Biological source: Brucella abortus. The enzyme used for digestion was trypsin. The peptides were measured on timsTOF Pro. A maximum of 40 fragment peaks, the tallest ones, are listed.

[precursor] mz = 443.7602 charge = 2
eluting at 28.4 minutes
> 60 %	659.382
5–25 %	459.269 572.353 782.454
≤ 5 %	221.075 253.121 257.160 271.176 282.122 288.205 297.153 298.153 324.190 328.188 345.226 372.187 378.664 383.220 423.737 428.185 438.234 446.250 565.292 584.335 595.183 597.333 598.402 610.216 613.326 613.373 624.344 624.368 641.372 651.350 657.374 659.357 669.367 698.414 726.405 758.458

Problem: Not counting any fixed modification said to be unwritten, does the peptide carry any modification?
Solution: No, there is none to report.

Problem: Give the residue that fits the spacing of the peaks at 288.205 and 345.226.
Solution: The gap is 57.021, which matches glycine (G), residue mass 57.021.

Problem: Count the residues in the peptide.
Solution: Residue count: 8.

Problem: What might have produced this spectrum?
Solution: {"NISLNGLR": "99%"}

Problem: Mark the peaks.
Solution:
288.205  y2
345.226  y3
459.269  y4
572.353  y5
659.382  y6
271.176  y2-NH3
641.372  y6-H2O
297.153  b3-H2O
372.187  int. SLNG

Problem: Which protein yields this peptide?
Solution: Phosphoglucosamine mutase (glmM, Q57BJ0), residues 171 to 178.